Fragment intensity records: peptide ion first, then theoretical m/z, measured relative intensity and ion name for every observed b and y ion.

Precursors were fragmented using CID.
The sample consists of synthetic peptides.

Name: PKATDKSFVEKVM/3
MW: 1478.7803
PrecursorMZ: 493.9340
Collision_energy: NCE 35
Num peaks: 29
150.06 46 y1
199.62 77 b4^2+
226.15 123 b2
249.13 61 y2
253.64 15 y4^2+
297.19 31 b3
303.17 31 y5^2+
321.18 123 b6^2+
364.70 277 b7^2+
376.70 31 y6^2+
377.22 46 y3
398.24 31 b4
420.22 154 y7^2+
438.23 292 b8^2+
484.27 230 y8^2+
487.77 31 b9^2+
506.26 92 y4
513.27 123 b5
552.29 61 b10^2+
592.30 138 y10^2+
605.33 184 y5
616.34 200 b11^2+
627.82 999 y11^2+
641.36 230 b6
665.87 446 b12^2+
691.87 154 y12^2+
728.39 15 b7
752.40 61 y6
839.43 77 y7

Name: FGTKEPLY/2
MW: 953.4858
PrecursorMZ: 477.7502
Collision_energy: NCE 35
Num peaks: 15
182.08 609 y1
205.10 60 b2
295.17 30 y2
306.14 30 b3
375.71 10 y6^2+
387.21 170 b7^2+
392.22 100 y3
434.24 20 b4
521.26 30 y4
563.28 90 b5
649.36 50 y5
660.34 30 b6
750.40 140 y6
773.42 999 b7
807.42 50 y7

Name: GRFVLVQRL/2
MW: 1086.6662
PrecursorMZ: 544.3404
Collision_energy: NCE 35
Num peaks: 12
214.13 166 b2
416.26 166 y3
460.27 166 b4
478.79 999 b8^2+
515.33 500 y4
515.83 333 y8^2+
573.35 250 b5
628.41 500 y5
672.42 500 b6
727.48 250 y6
800.48 416 b7
874.55 666 y7

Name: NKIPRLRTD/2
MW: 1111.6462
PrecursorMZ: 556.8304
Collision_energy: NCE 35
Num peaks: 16
227.14 20 b4^2+
235.09 10 y2
243.15 70 b2
356.23 170 b3
379.22 110 y6^2+
391.19 20 y3
435.76 40 y7^2+
439.79 100 b7^2+
490.31 170 b8^2+
499.81 999 y8^2+
504.28 70 y4
609.38 20 b5
722.47 10 b6
757.43 60 y6
870.52 20 y7
998.61 10 y8

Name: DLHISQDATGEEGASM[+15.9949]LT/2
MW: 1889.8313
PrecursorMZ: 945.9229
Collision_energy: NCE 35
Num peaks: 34
366.18 60 b3
380.18 40 y3
467.22 90 y4
479.26 70 b4
538.25 20 y5
566.29 40 b5
595.28 110 y6
677.30 30 b13^2+
694.35 100 b6
712.82 60 b14^2+
724.32 200 y7
756.33 50 b15^2+
809.38 190 b7
829.85 440 b16^2+
831.87 50 y16^2+
853.36 60 y8
880.42 350 b8
886.39 999 b17^2+
888.41 80 y17^2+
910.38 310 y9
981.46 280 b9
1011.43 200 y10
1038.49 70 b10
1082.47 80 y11
1167.53 360 b11
1197.49 80 y12
1296.57 360 b12
1325.55 40 y13
1353.59 70 b13
1412.58 50 y14
1424.63 330 b14
1511.66 100 b15
1525.67 10 y15
1658.70 30 b16

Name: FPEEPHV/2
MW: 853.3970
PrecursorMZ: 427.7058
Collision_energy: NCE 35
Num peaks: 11
245.13 90 b2
255.15 20 y2
352.20 210 y3
354.17 999 y6^2+
369.17 290 b6^2+
374.17 20 b3
481.24 20 y4
503.21 120 b4
610.28 220 y5
707.34 130 y6
737.33 120 b6

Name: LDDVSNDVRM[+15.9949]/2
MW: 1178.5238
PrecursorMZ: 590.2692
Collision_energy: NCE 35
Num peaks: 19
229.12 70 b2
322.15 220 y2
344.15 310 b3
421.22 240 y3
443.21 210 b4
476.21 40 y8^2+
507.75 30 b9^2+
530.25 60 b5
533.73 20 y9^2+
536.25 140 y4
644.29 30 b6
650.29 230 y5
737.32 999 y6
759.32 100 b7
836.39 120 y7
858.38 80 b8
951.42 160 y8
1014.49 150 b9
1066.45 30 y9

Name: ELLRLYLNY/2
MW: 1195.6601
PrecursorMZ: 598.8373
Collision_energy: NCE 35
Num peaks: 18
182.08 180 y1
243.13 60 b2
296.12 669 y2
356.22 30 b3
409.21 470 y3
451.28 110 b7^2+
477.77 30 y7^2+
508.30 969 b8^2+
512.32 150 b4
572.27 260 y4
625.40 260 b5
685.36 120 y5
788.47 639 b6
841.46 120 y6
901.55 999 b7
954.54 140 y7
1015.59 390 b8
1067.62 10 y8

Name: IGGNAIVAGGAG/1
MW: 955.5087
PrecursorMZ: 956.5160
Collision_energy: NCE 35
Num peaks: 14
342.18 20 b4
413.21 30 b5
431.22 30 y6
526.30 120 b6
544.31 150 y7
615.35 20 y8
625.37 160 b7
696.40 250 b8
729.39 10 y9
753.43 160 b9
786.41 100 y10
810.45 210 b10
843.43 50 y11
881.48 999 b11

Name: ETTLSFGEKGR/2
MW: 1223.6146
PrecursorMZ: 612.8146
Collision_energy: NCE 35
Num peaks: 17
332.15 100 b3
347.19 100 y6^2+
360.24 300 y3
390.70 150 y7^2+
445.23 50 b4
447.25 200 y8^2+
489.28 250 y4
497.25 599 b9^2+
525.76 50 b10^2+
532.26 100 b5
546.30 749 y5
548.29 500 y10^2+
693.37 849 y6
780.40 999 y7
865.39 100 b8
893.48 250 y8
994.53 150 y9

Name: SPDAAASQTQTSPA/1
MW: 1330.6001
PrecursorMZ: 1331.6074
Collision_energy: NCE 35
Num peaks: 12
513.23 85 b6
728.32 169 b8
819.38 68 y8
829.37 102 b9
890.42 51 y9
957.43 288 b10
961.46 51 y10
1032.50 51 y11
1058.47 339 b11
1145.51 999 b12
1147.52 34 y12
1242.56 85 b13

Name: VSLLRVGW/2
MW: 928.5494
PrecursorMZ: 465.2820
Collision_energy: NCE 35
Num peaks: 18
187.11 320 b2
205.10 340 y1
259.15 10 y4^2+
262.12 200 y2
300.19 140 b3
315.69 20 y5^2+
361.19 230 y3
363.24 40 b7^2+
372.23 529 y6^2+
413.28 140 b4
415.75 110 y7^2+
517.29 490 y4
569.38 340 b5
630.37 629 y5
668.45 240 b6
725.47 509 b7
743.46 999 y6
830.49 310 y7

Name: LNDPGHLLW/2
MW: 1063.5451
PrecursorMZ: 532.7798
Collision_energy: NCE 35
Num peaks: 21
205.10 500 y1
228.13 150 b2
284.67 10 y4^2+
318.18 90 y2
343.16 440 b3
361.70 20 y6^2+
374.19 30 b7^2+
419.22 60 y7^2+
430.73 180 b8^2+
431.27 80 y3
440.21 30 b4
476.24 120 y8^2+
497.24 60 b5
568.32 20 y4
625.35 20 y5
634.29 80 b6
722.40 639 y6
747.38 80 b7
837.43 360 y7
860.46 999 b8
951.47 40 y8